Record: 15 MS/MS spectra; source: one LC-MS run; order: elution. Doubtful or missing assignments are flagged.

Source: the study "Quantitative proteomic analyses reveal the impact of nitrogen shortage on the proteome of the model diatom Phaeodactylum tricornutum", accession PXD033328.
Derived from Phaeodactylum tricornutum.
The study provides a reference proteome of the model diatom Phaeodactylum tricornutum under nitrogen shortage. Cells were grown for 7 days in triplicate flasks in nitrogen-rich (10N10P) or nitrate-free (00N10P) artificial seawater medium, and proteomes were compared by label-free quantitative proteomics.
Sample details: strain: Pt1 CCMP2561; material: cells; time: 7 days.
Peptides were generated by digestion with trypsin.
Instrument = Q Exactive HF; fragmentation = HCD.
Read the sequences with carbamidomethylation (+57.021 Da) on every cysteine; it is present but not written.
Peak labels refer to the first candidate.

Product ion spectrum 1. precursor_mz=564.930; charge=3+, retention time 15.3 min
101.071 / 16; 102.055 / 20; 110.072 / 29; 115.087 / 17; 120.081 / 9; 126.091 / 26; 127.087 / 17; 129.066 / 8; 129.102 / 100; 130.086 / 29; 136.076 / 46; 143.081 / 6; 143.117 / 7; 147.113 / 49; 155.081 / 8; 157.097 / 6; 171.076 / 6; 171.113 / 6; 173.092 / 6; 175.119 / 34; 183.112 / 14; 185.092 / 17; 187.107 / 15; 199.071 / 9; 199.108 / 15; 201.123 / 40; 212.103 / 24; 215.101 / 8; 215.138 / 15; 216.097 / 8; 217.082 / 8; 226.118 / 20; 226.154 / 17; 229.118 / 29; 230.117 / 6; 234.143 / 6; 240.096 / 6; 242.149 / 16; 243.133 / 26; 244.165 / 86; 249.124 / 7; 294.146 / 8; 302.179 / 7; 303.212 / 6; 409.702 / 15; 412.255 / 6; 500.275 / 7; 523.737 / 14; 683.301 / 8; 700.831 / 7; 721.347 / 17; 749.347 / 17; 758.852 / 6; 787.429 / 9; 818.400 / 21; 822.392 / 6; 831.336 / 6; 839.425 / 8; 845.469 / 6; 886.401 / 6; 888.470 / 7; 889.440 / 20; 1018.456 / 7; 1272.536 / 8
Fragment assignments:
y1: 147.11
y2: 244.17
y12(2+): 683.30
b2: 229.12
y1-H2O: 129.10
y1-NH3: 130.09
y2-H2O: 226.15
a2: 201.12
immonium E: 102.06
Plausible peptides: {"IDVEEDRDM(+15.99)TGATPK": 0.90}
Bond coverage: 4 of 14

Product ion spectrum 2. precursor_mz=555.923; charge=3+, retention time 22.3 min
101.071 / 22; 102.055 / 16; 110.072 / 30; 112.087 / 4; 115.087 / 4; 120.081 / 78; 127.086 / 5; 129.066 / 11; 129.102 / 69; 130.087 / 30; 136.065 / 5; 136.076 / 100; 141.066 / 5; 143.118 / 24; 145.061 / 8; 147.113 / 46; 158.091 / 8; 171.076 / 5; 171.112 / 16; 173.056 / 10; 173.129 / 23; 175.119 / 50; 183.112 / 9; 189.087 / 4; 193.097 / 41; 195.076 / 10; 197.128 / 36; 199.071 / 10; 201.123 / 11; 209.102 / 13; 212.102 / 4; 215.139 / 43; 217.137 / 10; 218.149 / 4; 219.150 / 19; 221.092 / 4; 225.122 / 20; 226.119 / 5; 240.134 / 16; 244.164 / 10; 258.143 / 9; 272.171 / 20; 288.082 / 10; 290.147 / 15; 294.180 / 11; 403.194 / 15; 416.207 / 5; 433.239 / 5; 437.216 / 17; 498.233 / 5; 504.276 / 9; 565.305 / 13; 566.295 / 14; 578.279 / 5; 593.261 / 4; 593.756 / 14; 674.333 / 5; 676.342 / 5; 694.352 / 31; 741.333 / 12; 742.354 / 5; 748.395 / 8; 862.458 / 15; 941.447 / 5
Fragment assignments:
y1: 147.11
y2: 294.18
y8: 694.35
y9(2+): 416.21
y1-H2O: 129.10
y1-NH3: 130.09
y8-H2O: 676.34
y12-H2O(2+): 593.26
y12-NH3(2+): 593.76
b2-H2O: 225.12
a1: 102.06
a2: 215.14
immonium Q: 101.07
immonium H: 110.07
immonium F: 120.08
immonium Y: 136.08
Plausible peptides: {"ELGYQEDHGGGAGTFK": 0.90}
Bond coverage: 4 of 15

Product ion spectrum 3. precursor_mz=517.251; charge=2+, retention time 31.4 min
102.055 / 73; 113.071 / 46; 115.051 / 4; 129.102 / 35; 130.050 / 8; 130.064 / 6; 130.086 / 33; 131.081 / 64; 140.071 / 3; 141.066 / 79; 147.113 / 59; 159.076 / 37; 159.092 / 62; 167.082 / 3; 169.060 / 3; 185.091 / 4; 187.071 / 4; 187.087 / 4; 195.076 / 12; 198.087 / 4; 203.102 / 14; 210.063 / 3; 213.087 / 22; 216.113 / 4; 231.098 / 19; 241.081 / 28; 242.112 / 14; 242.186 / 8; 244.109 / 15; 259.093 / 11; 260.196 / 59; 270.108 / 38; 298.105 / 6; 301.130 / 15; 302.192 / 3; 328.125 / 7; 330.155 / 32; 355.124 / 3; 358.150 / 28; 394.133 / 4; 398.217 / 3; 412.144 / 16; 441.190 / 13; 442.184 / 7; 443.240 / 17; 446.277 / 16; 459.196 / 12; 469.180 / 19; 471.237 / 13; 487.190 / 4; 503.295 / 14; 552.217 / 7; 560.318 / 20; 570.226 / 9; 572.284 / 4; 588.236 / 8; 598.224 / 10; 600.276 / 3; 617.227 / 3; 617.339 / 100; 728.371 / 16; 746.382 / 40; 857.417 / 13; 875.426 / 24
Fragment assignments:
y1: 147.11
y2: 260.20
y3: 446.28
y4: 503.30
y5: 560.32
y6: 617.34
y7: 746.38
y8: 875.43
b2: 159.08
y1-H2O: 129.10
y1-NH3: 130.09
y2-H2O: 242.19
y7-H2O: 728.37
y8-H2O: 857.42
b2-H2O: 141.07
b3-H2O: 270.11
a2: 131.08
int. GG: 115.05
int. EG-H2O: 169.06
int. EG: 187.07
int. TE-CO: 203.10
int. TE-H2O: 213.09
int. GW-CO: 216.11
int. TE: 231.10
int. EE-H2O: 241.08
int. GW: 244.11
int. EE: 259.09
int. GGW: 301.13
int. GGGW: 358.15
immonium E: 102.06
immonium W: 159.09
Plausible peptides: {"GTEEGGGWLK": 0.99}
Bond coverage: 8 of 9

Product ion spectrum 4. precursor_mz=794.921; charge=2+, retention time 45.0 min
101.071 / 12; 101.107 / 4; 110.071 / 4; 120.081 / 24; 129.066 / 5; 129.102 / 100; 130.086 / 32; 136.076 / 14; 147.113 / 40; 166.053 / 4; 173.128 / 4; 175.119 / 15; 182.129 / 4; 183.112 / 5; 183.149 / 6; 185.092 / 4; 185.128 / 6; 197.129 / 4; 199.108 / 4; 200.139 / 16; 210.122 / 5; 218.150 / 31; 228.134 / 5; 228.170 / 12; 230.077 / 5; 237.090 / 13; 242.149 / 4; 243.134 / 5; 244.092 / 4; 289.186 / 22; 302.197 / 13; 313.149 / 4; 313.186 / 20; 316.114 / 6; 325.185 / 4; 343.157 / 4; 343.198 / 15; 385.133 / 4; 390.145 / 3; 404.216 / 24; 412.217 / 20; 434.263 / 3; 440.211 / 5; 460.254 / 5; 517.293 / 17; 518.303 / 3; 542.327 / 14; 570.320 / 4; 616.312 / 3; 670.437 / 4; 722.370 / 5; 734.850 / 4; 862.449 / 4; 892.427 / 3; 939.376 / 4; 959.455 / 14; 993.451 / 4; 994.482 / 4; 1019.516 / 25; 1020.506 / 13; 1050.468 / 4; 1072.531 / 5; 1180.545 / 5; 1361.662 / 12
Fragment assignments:
y1: 147.11
y2: 218.15
y3: 289.19
y4: 404.22
y5: 517.29
y10: 1019.52
y13: 1361.66
b2: 228.17
b3: 343.20
b5: 570.32
b9: 959.46
b10: 1072.53
y1-H2O: 129.10
y1-NH3: 130.09
y2-H2O: 200.14
y14-NH3(2+): 722.37
b3-H2O: 325.19
b4-NH3: 440.21
a1: 101.11
a5: 542.33
int. GTCA: 390.15
Plausible peptides: {"KVDNIGTCALIDAAK": 0.99}
Bond coverage: 9 of 14

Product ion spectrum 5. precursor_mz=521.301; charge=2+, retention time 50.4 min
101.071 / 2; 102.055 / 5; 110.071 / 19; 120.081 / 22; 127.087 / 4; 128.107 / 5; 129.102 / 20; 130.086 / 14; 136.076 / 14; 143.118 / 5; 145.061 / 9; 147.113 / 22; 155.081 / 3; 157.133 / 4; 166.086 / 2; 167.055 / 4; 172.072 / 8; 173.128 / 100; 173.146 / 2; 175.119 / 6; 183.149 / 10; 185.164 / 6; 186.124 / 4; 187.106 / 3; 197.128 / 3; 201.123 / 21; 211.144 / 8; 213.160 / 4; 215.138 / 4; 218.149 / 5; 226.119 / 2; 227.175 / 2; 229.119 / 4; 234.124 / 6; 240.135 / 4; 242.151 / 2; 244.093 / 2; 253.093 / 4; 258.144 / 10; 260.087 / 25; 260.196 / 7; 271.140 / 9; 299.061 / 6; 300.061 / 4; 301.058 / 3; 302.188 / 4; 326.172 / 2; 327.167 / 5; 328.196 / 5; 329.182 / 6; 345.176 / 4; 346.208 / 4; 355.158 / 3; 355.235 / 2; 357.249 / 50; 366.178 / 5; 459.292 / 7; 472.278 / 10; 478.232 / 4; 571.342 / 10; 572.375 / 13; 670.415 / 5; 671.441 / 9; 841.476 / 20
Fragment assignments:
y1: 147.11
y2: 260.20
y3: 357.25
y4: 472.28
y5: 571.34
y6: 670.42
y8: 841.48
b2: 201.12
b3: 258.14
y1-H2O: 129.10
y1-NH3: 130.09
b3-H2O: 240.14
b4-NH3: 355.16
a2: 173.13
int. GN: 172.07
int. PL-CO: 183.15
int. PL: 211.14
int. GNV: 271.14
int. DPL: 326.17
Plausible peptides: {"SLGNVVDPLK": 0.99}
Bond coverage: 8 of 9

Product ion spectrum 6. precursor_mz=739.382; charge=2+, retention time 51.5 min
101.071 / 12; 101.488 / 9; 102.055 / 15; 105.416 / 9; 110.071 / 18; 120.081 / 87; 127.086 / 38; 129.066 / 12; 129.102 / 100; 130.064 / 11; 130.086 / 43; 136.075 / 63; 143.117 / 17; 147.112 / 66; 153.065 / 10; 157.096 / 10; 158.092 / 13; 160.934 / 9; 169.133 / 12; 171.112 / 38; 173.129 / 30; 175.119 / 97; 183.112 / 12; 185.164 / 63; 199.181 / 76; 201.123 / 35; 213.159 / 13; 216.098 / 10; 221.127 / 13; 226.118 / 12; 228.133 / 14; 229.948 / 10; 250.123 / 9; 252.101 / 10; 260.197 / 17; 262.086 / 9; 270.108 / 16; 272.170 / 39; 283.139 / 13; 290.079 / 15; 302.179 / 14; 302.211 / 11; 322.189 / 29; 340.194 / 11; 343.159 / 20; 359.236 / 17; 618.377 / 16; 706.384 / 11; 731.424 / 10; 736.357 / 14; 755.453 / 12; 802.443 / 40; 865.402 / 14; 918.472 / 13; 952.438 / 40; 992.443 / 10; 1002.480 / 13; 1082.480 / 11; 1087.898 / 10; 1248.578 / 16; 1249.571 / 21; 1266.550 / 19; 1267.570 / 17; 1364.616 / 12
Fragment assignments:
y1: 147.11
y2: 260.20
y6: 706.38
b2: 171.11
b3: 228.13
b4: 343.16
y1-H2O: 129.10
y1-NH3: 130.09
y7-NH3: 802.44
a2: 143.12
immonium Q: 101.07
immonium E: 102.06
Plausible peptides: {"IGGDTSQIM(+15.99)GELLK": 0.90}
Bond coverage: 6 of 13

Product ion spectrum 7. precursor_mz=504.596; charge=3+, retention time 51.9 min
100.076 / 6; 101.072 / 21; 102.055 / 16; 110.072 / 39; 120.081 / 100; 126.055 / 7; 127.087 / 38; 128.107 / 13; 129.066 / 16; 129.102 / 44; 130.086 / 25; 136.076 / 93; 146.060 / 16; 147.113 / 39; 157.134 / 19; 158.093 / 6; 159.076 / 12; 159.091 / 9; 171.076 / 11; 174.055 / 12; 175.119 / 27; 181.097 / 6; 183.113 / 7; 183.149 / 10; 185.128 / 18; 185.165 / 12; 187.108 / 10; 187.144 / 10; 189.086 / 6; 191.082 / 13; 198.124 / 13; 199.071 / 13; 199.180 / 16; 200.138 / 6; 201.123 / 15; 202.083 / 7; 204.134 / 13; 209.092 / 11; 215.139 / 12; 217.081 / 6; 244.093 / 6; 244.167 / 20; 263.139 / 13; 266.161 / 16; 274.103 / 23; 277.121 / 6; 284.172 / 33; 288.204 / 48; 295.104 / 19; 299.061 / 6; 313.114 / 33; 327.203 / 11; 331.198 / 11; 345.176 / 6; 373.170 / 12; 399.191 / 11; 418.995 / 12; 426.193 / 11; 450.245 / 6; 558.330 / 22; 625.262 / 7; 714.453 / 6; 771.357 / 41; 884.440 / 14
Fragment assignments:
y1: 147.11
y2: 284.17
y3: 399.19
y7: 771.36
y8: 884.44
b2: 217.08
y1-H2O: 129.10
y1-NH3: 130.09
y2-H2O: 266.16
b2-H2O: 199.07
b3-H2O: 313.11
b4-H2O: 426.19
a1: 102.06
a2: 189.09
int. IGSD: 373.17
immonium H: 110.07
Plausible peptides: {"ESNLALIGSDLDHK": 0.90}
Bond coverage: 6 of 13

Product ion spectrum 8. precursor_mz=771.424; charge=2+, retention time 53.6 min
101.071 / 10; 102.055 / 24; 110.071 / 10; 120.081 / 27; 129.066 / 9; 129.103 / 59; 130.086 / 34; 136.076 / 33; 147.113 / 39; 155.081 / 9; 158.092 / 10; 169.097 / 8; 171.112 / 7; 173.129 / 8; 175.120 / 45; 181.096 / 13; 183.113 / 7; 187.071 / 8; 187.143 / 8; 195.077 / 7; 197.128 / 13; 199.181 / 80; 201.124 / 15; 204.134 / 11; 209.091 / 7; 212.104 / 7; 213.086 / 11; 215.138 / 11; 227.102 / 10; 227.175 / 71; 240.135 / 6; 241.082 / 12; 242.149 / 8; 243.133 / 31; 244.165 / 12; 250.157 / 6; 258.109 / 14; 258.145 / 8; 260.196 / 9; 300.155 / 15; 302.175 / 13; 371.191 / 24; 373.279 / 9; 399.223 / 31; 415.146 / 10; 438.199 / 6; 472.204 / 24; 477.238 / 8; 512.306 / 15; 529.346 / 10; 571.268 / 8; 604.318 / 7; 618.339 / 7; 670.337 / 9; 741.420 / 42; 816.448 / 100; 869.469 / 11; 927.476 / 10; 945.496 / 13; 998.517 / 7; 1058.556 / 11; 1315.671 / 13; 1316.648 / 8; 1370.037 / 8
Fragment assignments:
y1: 147.11
y6: 618.34
y8: 816.45
y9: 945.50
y10: 1058.56
y13: 1315.67
b2: 227.18
y1-H2O: 129.10
y1-NH3: 130.09
y9-H2O: 927.48
a2: 199.18
int. LAG: 242.15
int. AGE: 258.11
int. GEL: 300.16
int. LAGE: 371.19
int. PTTGD: 472.20
int. PTTGDV: 571.27
immonium E: 102.06
Plausible peptides: {"ILAGELEPTTGDVVK": 0.90}
Bond coverage: 6 of 14

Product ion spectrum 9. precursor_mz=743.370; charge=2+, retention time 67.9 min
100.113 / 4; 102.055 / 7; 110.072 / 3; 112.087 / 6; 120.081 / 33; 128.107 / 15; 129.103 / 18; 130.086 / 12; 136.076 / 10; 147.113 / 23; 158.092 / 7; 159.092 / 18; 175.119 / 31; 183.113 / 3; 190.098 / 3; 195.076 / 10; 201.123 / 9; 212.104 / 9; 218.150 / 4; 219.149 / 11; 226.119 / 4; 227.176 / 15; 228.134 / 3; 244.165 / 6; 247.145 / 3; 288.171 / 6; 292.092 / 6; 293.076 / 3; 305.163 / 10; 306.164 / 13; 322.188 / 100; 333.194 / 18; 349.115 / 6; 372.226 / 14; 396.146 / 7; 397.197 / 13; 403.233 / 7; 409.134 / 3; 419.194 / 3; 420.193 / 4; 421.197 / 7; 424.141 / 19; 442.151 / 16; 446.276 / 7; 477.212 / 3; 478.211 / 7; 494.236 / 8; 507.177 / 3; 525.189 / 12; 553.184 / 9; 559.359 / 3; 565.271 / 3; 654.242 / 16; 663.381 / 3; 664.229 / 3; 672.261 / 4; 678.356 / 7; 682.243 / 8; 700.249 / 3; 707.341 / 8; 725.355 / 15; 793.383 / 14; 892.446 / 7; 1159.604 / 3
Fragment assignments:
y1: 147.11
y2: 333.19
y3: 446.28
y4: 559.36
y11: 1159.60
b2: 212.10
y1-H2O: 129.10
y1-NH3: 130.09
b2-NH3: 195.08
b8-NH3: 682.24
immonium W: 159.09
Plausible peptides: {"NPDGSGNGDILLWK": 0.90}
Bond coverage: 6 of 13

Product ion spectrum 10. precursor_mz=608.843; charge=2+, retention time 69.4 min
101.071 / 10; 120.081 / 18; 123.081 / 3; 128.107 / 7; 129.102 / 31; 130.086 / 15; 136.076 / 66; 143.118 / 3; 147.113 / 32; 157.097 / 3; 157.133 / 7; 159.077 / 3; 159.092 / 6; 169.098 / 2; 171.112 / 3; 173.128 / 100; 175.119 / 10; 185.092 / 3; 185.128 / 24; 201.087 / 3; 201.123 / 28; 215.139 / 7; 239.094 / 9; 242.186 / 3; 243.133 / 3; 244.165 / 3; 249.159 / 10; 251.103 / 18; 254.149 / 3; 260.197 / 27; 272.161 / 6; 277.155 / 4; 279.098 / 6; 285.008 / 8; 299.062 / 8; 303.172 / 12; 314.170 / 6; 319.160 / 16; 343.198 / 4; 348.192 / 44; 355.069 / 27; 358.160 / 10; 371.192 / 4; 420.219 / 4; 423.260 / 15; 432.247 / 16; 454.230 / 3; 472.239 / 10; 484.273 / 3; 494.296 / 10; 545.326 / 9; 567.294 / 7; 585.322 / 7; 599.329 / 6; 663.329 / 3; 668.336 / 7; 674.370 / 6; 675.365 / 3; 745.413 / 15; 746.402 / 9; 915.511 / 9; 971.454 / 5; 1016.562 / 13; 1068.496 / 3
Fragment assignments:
y1: 147.11
y3: 319.16
y4: 432.25
y5: 545.33
y6: 674.37
y7: 745.41
y9: 915.51
y10: 1016.56
b2: 201.12
y1-H2O: 129.10
y1-NH3: 130.09
a2: 173.13
int. TGL-H2O: 254.15
int. TGL: 272.16
int. LAE: 314.17
int. TGLA: 343.20
int. GLAE: 371.19
Plausible peptides: {"TVTGLAEIIGDK": 0.99}
Bond coverage: 8 of 11

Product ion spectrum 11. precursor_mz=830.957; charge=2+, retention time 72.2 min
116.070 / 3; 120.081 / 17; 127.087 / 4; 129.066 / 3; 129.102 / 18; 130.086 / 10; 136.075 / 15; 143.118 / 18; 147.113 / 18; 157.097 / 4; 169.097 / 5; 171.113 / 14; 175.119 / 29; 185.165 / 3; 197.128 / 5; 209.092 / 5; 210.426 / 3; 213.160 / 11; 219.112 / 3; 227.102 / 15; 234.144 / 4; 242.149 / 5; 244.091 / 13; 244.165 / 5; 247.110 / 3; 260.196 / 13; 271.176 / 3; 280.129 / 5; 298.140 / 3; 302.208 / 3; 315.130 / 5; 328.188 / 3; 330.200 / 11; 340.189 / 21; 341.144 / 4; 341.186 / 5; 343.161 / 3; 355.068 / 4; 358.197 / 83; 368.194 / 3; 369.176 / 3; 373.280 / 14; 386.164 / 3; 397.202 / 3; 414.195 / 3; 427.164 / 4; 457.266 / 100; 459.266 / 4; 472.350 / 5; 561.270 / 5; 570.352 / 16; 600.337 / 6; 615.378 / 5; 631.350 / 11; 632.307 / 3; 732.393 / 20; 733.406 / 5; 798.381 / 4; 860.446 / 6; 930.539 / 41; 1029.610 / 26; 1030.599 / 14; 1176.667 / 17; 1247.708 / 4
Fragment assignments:
y1: 175.12
y6: 631.35
y7: 732.39
y9: 930.54
y10: 1029.61
y11: 1176.67
y12: 1247.71
b2: 171.11
b3: 242.15
b5: 414.20
b7: 632.31
y9-NH3(2+): 457.27
a2: 143.12
int. AG: 129.07
int. AF: 219.11
int. AGD: 244.09
int. AGDA: 315.13
int. VAGD: 343.16
immonium F: 120.08
Plausible peptides: {"AVAGDAFVVVTGTVAQR": 0.99}
Bond coverage: 9 of 16

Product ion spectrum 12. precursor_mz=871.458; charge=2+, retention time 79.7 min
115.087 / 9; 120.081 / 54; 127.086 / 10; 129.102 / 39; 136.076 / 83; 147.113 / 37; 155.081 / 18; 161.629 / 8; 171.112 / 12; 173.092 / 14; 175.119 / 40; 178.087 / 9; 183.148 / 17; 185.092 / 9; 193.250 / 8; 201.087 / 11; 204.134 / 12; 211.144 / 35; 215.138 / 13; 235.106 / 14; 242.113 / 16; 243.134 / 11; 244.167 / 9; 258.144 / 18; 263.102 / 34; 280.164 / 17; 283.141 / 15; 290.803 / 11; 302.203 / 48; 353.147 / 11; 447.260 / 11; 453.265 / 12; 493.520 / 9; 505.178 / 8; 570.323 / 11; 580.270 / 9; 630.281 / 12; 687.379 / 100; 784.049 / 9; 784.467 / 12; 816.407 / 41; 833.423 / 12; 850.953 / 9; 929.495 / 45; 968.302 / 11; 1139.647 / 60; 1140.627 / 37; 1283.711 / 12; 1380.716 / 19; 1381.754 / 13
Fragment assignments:
y1: 175.12
y7: 687.38
y8: 816.41
y9: 929.50
y11: 1139.65
y11(2+): 570.32
y13: 1283.71
b2: 263.10
a2: 235.11
int. PGS: 242.11
int. ASV: 258.14
immonium F: 120.08
Plausible peptides: {"FDVPGSPLLEPSAASVR": 0.90}
Bond coverage: 7 of 16

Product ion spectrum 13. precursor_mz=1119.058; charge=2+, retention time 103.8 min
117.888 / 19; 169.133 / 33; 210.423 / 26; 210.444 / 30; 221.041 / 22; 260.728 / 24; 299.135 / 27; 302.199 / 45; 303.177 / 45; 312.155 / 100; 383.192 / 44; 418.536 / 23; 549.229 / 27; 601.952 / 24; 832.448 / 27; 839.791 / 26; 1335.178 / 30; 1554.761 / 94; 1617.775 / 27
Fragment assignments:
y3: 303.18
y8: 832.45
y15: 1554.76
b3: 299.14
int. PVD: 312.16
int. PVDA: 383.19
Plausible peptides: {"SNPVDAVSSYQSAVSLLTDAGR": 0.60}

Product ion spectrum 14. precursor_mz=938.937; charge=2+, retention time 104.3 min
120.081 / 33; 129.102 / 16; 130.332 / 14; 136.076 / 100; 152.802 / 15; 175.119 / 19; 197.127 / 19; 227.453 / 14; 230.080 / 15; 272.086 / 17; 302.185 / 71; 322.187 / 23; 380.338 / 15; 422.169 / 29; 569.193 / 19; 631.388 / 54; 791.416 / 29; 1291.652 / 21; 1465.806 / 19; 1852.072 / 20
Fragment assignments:
y1: 175.12
y2: 322.19
y5: 631.39
y6: 791.42
y12: 1291.65
b3-NH3: 422.17
immonium F: 120.08
immonium Y: 136.08
Plausible peptides: {"QFYM(+15.99)SGGDLACPIVFR": 0.90}
Bond coverage: 5 of 15

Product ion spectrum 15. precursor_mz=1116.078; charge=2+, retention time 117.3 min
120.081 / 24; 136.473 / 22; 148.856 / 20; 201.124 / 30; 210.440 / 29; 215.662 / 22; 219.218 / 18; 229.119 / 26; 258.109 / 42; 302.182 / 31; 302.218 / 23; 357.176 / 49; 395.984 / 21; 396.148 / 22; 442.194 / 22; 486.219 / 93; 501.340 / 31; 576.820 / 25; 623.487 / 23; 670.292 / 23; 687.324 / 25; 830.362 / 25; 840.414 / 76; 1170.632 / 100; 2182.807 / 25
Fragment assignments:
y5: 501.34
y12: 1170.63
b2: 229.12
b3: 357.18
b4: 486.22
y12-H2O(2+): 576.82
b7-NH3: 830.36
a2: 201.12
int. QE: 258.11
int. PAGTD: 442.19
immonium F: 120.08
Plausible peptides: {"DLQEVFDTLPAGTDEVVALAK": 0.90}
Bond coverage: 5 of 20